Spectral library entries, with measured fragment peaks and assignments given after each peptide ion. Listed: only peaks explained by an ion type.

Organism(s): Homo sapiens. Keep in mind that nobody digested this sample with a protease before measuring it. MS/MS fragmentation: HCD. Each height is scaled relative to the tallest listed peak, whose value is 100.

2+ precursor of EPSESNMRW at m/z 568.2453
102.055 19 a1
189.087 22 int. SE-CO
199.108 33 a2
209.091 69 b2-H2O
217.082 12 int. SE
361.200 29 y2
492.246 14 y3
606.285 29 y4
693.311 88 y5
804.359 26 y6-H2O
822.358 55 y6
891.384 38 y7-H2O
909.388 100 y7
Certainty: 0.99